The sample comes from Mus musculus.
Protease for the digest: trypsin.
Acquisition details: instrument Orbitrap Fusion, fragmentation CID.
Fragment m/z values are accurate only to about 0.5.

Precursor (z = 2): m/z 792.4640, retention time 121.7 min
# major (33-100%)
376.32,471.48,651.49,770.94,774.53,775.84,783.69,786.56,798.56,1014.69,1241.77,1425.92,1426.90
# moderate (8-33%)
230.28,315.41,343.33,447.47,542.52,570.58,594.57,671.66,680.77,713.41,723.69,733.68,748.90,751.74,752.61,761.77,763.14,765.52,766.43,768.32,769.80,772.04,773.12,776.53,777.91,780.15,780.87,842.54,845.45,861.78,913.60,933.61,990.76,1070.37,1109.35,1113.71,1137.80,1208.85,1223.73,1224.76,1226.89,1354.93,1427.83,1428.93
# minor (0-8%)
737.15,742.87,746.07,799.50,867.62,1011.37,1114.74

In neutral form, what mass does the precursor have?
Neutral mass = 2 × (m/z − 1.00728) = 1582.913 Da.

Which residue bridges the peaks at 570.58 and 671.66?
Spacing 101.08 -> threonine (T), residue mass 101.05.

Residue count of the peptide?
10 residues long.

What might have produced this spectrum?
[TMT6plex]-IQVTDFGFAK[TMT6plex]
Estimated probability: 0.99

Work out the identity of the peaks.
a1 at 315.41; b1 at 343.33; y1 at 376.32; y2 at 447.47; b2 at 471.48; a3 at 542.52; b3 at 570.58; y3 at 594.57; y4 at 651.49; b4 at 671.66; p-H2O(2+) at 783.69; b5 at 786.56; y5 at 798.56; y5 iso1 at 799.50; y6 at 913.60; b6 at 933.61; b7 at 990.76; y7 at 1014.69; y8 at 1113.71; y8 iso1 at 1114.74; b8 at 1137.80; b9 at 1208.85; y9-H2O at 1223.73; y9-NH3 at 1224.76; y9 at 1241.77